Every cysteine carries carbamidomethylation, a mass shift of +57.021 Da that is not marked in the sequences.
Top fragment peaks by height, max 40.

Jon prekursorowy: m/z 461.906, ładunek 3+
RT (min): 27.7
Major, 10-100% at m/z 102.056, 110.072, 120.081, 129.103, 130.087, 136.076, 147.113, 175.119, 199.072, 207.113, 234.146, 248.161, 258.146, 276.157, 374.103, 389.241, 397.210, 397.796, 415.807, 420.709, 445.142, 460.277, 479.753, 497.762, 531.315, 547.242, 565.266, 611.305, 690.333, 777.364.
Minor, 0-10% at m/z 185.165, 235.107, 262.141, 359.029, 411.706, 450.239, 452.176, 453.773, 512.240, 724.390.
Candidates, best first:
* TNHGHILVDYSK	99%
Modifications: none | Theoretical neutral mass: 1382.6943 Da | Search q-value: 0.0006 | Protein: Glucose-6-phosphate isomerase (GPI, P06744) | Location: 46-57 | Precursor neutral mass: 1382.696 Da | Peptide ends: one end was not made by the enzyme
Annotated peaks: 110.07 [H immonium]; 129.10 [y1-H2O]; 130.09 [y1-NH3]; 136.08 [Y immonium]; 147.11 [y1]; 199.07 [b2-NH3]; 234.15 [y2]; 397.21 [y3]; 512.24 [y4]; 547.24 [b5]; 611.31 [y5]; 724.39 [y6]

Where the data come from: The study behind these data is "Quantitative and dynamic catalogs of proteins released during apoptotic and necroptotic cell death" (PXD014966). The sample was obtained from Homo sapiens. Sample details: time: 7 h; method: label-free. Proteolytic enzyme: trypsin. These are HCD spectra.